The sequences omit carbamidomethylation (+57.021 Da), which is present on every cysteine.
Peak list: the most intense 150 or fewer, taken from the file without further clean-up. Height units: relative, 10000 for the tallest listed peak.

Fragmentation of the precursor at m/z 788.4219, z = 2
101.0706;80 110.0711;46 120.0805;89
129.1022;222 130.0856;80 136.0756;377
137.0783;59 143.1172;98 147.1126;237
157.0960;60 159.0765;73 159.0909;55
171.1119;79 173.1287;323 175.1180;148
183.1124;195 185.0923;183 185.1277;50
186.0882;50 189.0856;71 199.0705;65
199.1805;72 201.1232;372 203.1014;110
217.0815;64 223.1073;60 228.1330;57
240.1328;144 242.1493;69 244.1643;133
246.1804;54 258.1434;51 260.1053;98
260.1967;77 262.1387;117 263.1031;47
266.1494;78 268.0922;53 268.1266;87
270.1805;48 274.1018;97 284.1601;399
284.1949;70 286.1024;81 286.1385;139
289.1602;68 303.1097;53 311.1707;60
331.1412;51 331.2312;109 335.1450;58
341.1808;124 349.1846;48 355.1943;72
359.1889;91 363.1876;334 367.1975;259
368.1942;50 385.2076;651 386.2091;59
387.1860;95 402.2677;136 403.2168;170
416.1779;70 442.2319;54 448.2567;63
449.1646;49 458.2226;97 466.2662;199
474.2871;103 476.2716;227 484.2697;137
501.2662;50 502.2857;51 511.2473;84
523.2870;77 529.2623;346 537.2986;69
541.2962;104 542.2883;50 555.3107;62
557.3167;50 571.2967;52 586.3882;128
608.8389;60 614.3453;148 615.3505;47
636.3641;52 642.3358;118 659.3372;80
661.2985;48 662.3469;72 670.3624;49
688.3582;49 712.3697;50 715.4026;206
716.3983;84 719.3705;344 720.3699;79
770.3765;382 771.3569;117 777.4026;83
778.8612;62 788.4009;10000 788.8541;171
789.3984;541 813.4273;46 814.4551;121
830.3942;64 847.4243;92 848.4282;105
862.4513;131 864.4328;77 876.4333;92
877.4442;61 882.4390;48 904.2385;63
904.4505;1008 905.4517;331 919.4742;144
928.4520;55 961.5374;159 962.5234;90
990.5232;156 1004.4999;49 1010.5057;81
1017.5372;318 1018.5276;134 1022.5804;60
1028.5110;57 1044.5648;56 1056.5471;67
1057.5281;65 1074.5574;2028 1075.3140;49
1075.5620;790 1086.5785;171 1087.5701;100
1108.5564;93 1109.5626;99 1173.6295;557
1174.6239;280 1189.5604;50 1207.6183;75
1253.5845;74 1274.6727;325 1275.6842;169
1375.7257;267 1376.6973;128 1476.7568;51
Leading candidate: VTTTVGLGQGWLTDK
Confidence: secure
Modifications: none
Monoisotopic mass: 1574.8304 Da
Share of listed intensity explained: 37%
Precursor neutral mass: 1574.829 Da
What each peak is:
Imm-Q 101.0706
y1-H2O 129.1022
y1-NH3 130.0856
internal-GL-CO 143.1172
y1 147.1126
internal-VG 157.0960
Imm-W 159.0909
internal-GL 171.1119
a2 173.1287
b2-H2O 183.1124
internal-TT-H2O 185.0923
internal-GQ 186.0882
internal-TD-CO 189.0856
internal-TD-H2O 199.0705
b2 201.1232
internal-TT 203.1014
internal-TD 217.0815
internal-GLG 228.1330
internal-TVG-H2O 240.1328
internal-TVG 258.1434
y2 262.1387
internal-VGL 270.1805
b3-H2O 284.1601
y3 363.1876
b4-H2O 385.2076
b4-H2O 13C 386.2091
b4 403.2168
y4 476.2716
b5 502.2857
b6-H2O 541.2962
y5 662.3469
y13^2+ 688.3582
y6 719.3705
y6 13C 720.3699
y7 847.4243
y8 904.4505
y8 13C 905.4517
y9 1017.5372
y10-H2O 1056.5471
y10-NH3 1057.5281
y10 1074.5574
y10 13C 1075.5620
y11 1173.6295
y11 13C 1174.6239
y12 1274.6727
y12 13C 1275.6842
y13 1375.7257
y14 1476.7568

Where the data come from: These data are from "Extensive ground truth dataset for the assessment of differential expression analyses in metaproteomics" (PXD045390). The proteins had been digested by trypsin. The mass spectrometer used was Orbitrap Exploris 480, with HCD as the fragmentation method.